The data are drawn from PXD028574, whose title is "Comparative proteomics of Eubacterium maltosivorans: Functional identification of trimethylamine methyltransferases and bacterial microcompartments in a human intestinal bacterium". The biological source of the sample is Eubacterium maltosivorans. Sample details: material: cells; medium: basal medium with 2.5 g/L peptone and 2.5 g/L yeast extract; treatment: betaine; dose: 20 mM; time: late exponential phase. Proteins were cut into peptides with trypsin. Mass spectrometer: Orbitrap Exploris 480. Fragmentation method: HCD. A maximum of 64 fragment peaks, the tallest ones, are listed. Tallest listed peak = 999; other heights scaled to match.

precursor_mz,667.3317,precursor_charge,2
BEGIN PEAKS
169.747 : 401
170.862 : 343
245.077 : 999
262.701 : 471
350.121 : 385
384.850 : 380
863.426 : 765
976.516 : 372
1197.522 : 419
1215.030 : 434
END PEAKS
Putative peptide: DEILGTTNDSLR
Reliability: 0.90
Elemental formula: C54H92N16O23; Calculated monoisotopic mass: 1332.6521 Da; Precursor mass error: -2.5 ppm; Bond coverage: 3 of 11; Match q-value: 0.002; Protein: Peptidase M16 (CPZ25_006510, A0A4P9C6H6); Location: 923-934; Species: Eubacterium maltosivorans
Assigned peaks: 245.077 [b2]; 863.426 [y8]; 976.516 [y9]